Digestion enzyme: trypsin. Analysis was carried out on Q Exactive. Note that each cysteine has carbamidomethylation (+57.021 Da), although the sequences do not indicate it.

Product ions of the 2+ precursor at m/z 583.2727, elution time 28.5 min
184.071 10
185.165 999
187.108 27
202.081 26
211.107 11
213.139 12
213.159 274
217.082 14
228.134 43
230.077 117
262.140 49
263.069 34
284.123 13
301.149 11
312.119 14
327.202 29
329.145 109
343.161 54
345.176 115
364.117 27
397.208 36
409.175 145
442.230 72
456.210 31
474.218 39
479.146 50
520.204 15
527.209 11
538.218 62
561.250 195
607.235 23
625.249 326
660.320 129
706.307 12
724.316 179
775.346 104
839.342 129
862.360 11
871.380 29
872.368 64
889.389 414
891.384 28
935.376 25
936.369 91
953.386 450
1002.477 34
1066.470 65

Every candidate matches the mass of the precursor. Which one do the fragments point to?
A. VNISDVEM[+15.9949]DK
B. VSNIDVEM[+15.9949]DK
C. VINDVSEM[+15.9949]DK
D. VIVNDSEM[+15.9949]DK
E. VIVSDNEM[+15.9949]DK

C - VINDVSEM[+15.9949]DK. Matched b and y ion counts: 6 for A, 6 for B, 11 for C, 7 for D and 6 for E.

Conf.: near certain, 99%
Fragment annotation:
185.17,a2
187.11,internal-VS
202.08,internal-ND-CO
213.16,b2
217.08,internal-SE
228.13,internal-IN
230.08,internal-ND
262.14,y2
263.07,internal-M[+15.9949]D
327.20,b3
329.15,internal-NDV
343.16,internal-IND
345.18,y3-CH4SO
364.12,internal-SEM[+15.9949]
409.18,y3
442.23,b4
474.22,y4-CH4SO
479.15,internal-SEM[+15.9949]D
520.20,y4-H2O
538.22,y4
561.25,y5-CH4SO
607.24,y5-H2O
625.25,y5
660.32,y6-CH4SO
706.31,y6-H2O
724.32,y6
775.35,y7-CH4SO
839.34,y7
889.39,y8-CH4SO
935.38,y8-H2O
936.37,y8-NH3
953.39,y8
1002.48,y9-CH4SO
1066.47,y9